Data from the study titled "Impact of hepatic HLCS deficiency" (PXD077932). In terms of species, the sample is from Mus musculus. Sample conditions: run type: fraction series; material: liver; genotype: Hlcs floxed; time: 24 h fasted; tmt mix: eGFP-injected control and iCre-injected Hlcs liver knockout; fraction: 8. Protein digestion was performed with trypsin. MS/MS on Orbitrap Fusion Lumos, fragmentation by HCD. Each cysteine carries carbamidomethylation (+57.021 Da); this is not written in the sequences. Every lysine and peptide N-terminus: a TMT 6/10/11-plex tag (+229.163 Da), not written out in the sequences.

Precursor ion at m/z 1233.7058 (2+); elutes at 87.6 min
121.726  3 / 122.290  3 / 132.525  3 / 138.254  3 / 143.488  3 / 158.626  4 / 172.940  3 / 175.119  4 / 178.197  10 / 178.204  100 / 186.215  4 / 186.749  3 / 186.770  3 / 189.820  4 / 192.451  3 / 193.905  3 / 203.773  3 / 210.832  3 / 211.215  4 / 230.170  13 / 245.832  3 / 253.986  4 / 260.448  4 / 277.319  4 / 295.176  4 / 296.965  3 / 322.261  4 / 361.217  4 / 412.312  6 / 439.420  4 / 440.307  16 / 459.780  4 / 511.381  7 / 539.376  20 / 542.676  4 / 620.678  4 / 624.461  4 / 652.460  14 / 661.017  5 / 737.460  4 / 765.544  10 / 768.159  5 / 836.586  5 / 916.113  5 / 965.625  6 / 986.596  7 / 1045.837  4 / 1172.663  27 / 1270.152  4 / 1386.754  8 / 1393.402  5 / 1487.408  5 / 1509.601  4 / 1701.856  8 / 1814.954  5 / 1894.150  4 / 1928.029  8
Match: PLVIIAEDVDGEALSTLVLNR (confidence 0.99)
Modified residues: only the fixed ones | Theoretical neutral mass: 2465.3944 Da | Precursor error: +1.1 ppm | Intensity explained: 40% | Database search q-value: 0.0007 | Observed mass: 2465.397 Da | Order taken from the database: P1-L2, V9-D10, G11-E12, A13-N20
Peak labels: 175.119: y1, 986.596: y9, 1172.663: y11, 1386.754: y13, 1701.856: y16, 1814.954: y17, 1928.029: y18, 440.307: b2, 539.376: b3, 652.460: b4, 765.544: b5, 836.586: b6, 965.625: b7, 412.312: a2, 511.381: a3, 624.461: a4, 230.170: intact tag